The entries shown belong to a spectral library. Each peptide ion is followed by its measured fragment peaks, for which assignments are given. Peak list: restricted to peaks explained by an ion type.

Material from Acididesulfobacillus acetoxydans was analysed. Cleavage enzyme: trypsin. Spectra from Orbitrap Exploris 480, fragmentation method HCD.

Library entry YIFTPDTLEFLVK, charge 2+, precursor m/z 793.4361
120.0813	165	Imm-F
129.1025	48	y1-H2O
130.0876	23	y1-NH3
136.0764	471	Imm-Y
147.1137	51	y1
213.0885	29	PD internal
221.1296	117	FT-CO internal
233.1662	22	IF-CO internal
246.1839	35	y2
249.1260	146	FT internal
249.1607	999	a2
261.1609	34	IF internal
277.1563	505	b2
314.1356	43	TPD internal
359.2703	22	y3
362.2097	27	IFT internal
390.2030	26	LEF internal
424.2260	100	b3
427.2234	26	PDTL internal
506.3360	109	y4
507.2597	19	b4-H2O
522.2941	56	y9-H2O++
525.2726	78	b4
531.3004	292	y9++
556.2644	78	PDTLE internal
572.8163	23	y10-H2O++
581.8258	57	y10++
635.3803	60	y5
646.3533	70	y11-H2O++
748.4647	36	y6
849.5127	111	y7
964.5430	80	y8
1061.5945	846	y9
1162.6412	233	y10
1291.7047	34	y11-H2O
1309.7125	431	y11
Reliability: almost certain, 99%